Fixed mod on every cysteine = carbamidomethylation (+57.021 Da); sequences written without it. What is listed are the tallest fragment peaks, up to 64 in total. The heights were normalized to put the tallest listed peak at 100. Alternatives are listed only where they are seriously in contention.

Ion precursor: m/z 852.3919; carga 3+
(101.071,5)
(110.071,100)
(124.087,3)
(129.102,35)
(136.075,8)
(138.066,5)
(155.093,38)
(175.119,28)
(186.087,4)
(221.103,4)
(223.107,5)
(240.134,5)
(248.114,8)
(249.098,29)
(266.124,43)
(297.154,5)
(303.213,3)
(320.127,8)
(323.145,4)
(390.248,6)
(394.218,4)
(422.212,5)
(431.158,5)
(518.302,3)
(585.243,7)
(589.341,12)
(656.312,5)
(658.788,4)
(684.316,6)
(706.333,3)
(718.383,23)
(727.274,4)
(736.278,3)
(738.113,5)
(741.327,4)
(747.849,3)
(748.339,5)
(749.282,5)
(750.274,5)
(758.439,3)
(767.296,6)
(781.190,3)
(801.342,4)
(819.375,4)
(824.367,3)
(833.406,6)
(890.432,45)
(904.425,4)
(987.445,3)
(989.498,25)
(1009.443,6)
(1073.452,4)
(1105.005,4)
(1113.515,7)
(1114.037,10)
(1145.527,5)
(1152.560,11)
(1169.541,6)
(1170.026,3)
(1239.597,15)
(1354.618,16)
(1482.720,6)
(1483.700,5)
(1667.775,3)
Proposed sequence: HQGVM(diox)VGM(ox)GQKDSYVGDEAQSKR
Conf.: highly likely
Error: -0.1 ppm; Explained intensity: 69%; Observed mass: 2554.154 Da; Order taken from the database: H1-Q2, G9-Q10
Matched peaks: 101.071 [imm(Q)]; 110.071 [imm(H)]; 136.075 [imm(Y)]; 175.119 [y1]; 186.087 [internal QG]; 248.114 [b2-H2O]; 249.098 [b2-NH3]; 266.124 [b2]; 303.213 [y2]; 320.127 [internal GVM(diox)]; 323.145 [b3]; 390.248 [y3]; 394.218 [a4]; 422.212 [b4]; 518.302 [y4]; 585.243 [b5]; 589.341 [y5]; 658.788 [b12^2]; 684.316 [b6]; 718.383 [y6]; 741.327 [b7]; 824.367 [b15-H2O^2]; 833.406 [y7]; 890.432 [y8]; 989.498 [y9]; 1009.443 [b10-CH4SO]; 1073.452 [b10]; 1145.527 [y21^2]; 1152.560 [y10]; 1239.597 [y11]; 1354.618 [y12]; 1482.720 [y13]; 1667.775 [y15]

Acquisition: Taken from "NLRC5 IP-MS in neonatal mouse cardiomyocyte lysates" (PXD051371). The sample analysed here came from Mus musculus. Protease for the digest: trypsin. The fragmentation method was HCD, and the measurements were made on Q Exactive HF.